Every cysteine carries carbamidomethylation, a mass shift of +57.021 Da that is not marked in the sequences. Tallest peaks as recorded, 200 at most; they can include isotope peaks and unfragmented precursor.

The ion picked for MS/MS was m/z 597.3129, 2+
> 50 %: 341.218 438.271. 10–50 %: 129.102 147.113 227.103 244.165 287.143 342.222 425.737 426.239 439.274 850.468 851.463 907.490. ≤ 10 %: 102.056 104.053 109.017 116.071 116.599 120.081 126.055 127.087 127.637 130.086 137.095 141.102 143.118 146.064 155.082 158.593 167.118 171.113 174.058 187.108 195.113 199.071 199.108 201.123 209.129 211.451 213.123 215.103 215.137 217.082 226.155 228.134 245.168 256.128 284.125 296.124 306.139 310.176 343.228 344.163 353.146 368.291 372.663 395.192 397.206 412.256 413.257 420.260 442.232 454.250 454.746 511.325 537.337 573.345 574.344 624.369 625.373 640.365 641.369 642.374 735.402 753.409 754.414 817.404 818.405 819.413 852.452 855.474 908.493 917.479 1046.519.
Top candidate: (+42.01)-MLGPESVPPPK
How sure: 0.99
Modifications: acetylation on the N-terminus; Formula: C54H88N12O16S; Monoisotopic mass: 1192.6162 Da; Source protein: MYG1 exonuclease (MYG1, Q9HB07); Organism: Homo sapiens; Observed mass: 1192.611 Da; Order not fixed by the main ion series: none
Annotation:
438.27 → y4
341.22 → y3
425.74 → y8++
244.17 → y2
439.27 → y4 isotope
426.24 → y8++ isotope
287.14 → b2
907.49 → y9
850.47 → y8
342.22 → y3 isotope
129.10 → y1-H2O
227.10 → int. PE
147.11 → y1
102.06 → imm E
155.08 → int. GP
624.37 → y6
908.49 → y9 isotope
284.13 → int. GPE
226.16 → y2-H2O
127.09 → int. GP-CO
753.41 → y7
195.11 → int. PP
344.16 → b3
171.11 → int. LG
174.06 → b1
146.06 → a1
130.09 → y1-NH3
104.05 → imm M
625.37 → y6 isotope
537.34 → y5
245.17 → y2 isotope
454.25 → y9++
754.41 → y7 isotope
199.11 → int. PE-CO
343.23 → y3 2nd isotope
735.40 → y7-H2O
420.26 → y4-H2O
217.08 → int. ES
187.11 → int. SV
143.12 → int. LG-CO
167.12 → int. PP-CO
397.21 → int. LGPE
199.07 → int. ES-H2O

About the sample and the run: The material is from Homo sapiens. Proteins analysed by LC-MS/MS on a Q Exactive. Sample details: method: Q Exactive, LC-MS/MS. Proteins were subjected to digestion with trypsin. Fragmentation method: HCD.